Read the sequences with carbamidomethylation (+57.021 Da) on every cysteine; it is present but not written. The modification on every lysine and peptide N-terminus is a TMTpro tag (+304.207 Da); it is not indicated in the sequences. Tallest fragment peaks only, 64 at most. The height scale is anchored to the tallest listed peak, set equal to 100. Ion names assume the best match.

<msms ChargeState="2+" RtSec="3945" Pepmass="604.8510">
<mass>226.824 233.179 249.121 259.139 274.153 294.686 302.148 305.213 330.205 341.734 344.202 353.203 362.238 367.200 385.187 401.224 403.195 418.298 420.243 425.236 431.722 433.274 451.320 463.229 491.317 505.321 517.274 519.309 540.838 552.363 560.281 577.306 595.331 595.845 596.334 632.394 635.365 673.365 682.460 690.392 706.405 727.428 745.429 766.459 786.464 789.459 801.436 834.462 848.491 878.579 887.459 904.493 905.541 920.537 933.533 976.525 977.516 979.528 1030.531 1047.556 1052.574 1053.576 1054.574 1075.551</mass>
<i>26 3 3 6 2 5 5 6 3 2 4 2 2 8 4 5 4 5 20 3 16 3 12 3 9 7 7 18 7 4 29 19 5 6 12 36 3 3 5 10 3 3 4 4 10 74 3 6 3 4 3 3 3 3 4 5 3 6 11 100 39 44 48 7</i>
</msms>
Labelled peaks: 577.31 is y5 | 690.39 is y6 +L | 789.46 is y7 +V | 420.24 is b1 +D | 519.31 is b2 +V | 632.39 is b3 +L | 786.46 is b5 +PG | 933.53 is b6 +F | 259.14 is y2-NH3 | 463.23 is y4-NH3 | 560.28 is y5-NH3 | 673.37 is y6-NH3 | 491.32 is a2 | 905.54 is a6 | 595.85 is precursor-H2O^2+ | 596.33 is precursor-NH3^2+ | 302.15 is internal-PGF | 403.20 is internal-PGFT | 305.21 is intact tag
Best match: DVLPGFTR - 99%
Formula: C49[13C]7H90N12[15N]2O15 | Calculated mass: 1207.6886 Da | Precursor error: -0.9 ppm | Share of listed intensity explained: 38% | Cleavages seen: 5 of 7 | Protein's organism: Bdellovibrio bacteriovorus | Order not shown by the fragments: P4-G5, T7-R8

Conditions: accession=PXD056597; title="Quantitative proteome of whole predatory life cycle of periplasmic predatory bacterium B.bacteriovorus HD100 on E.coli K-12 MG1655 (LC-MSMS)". The sample analysed here came from Bdellovibrio bacteriovorus HD100. Sample details: strain: HD100 and K-12 MG1655; material: cell pellet; genotype: wild type; medium: Ca/HEPES buffer. Proteins were proteolysed with trypsin. The peptides were measured on Orbitrap Fusion Lumos.